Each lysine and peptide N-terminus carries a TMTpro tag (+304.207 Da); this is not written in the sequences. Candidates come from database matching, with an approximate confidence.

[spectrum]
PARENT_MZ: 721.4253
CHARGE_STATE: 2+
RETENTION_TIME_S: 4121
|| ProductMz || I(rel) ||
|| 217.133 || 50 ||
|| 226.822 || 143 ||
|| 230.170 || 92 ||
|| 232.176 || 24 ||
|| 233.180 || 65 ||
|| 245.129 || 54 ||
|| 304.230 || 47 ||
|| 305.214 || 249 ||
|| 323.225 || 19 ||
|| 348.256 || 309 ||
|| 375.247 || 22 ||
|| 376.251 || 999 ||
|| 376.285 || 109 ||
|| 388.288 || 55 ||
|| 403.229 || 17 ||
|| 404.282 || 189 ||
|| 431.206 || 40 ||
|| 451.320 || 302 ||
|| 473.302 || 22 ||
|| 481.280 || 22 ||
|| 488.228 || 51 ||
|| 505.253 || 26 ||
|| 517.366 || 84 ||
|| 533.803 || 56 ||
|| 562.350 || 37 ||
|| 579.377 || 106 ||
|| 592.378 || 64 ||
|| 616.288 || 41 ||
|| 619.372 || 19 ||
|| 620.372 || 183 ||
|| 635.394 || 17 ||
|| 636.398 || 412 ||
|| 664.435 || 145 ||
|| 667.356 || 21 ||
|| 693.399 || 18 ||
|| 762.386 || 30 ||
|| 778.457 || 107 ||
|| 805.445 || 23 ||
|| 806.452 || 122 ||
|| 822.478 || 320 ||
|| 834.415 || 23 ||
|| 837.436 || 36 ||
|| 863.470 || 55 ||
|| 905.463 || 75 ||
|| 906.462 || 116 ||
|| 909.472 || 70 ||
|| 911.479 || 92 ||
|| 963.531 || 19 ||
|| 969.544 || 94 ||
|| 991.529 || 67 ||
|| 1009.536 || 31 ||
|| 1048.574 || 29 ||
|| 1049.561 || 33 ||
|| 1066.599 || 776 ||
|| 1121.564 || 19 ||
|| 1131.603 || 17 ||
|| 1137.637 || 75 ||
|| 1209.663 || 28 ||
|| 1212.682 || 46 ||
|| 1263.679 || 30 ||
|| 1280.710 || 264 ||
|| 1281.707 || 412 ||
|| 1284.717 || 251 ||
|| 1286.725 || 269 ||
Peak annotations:
451.320,y1 +K
579.377,y2 +Q
636.398,y3 +G
822.478,y4 +W
969.544,y5 +F
1066.599,y6 +P
533.803,y6²⁺
376.251,b1 +A
473.302,b2 +P
620.372,b3 +F
806.452,b4 +W
863.470,b5 +G
991.529,b6 +Q
562.350,y2-NH3
619.372,y3-NH3
805.445,y4-NH3
403.229,y4-NH3²⁺
348.256,a1
592.378,a3
778.457,a4
963.531,a6
217.133,PF-CO internal
245.129,PF internal
431.206,PFW internal
488.228,PFWG internal
616.288,PFWGQ internal
305.214,cleaved tag
Suggested sequence: APFWGQK (0.99)
Theoretical neutral mass: 1440.8375 Da | Source protein: Uncharacterized protein (Bd2436, Q6MKF8) | Position in protein: 221-227 | Measured neutral mass: 1440.836 Da

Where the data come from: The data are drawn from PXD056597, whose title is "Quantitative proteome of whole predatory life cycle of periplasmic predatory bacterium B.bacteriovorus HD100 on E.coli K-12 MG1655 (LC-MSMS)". Sample origin: Bdellovibrio bacteriovorus HD100. The sample: strain: HD100 and K-12 MG1655; material: cell pellet; genotype: wild type; medium: Ca/HEPES buffer. Proteolysis: trypsin. Data acquired on Orbitrap Fusion Lumos.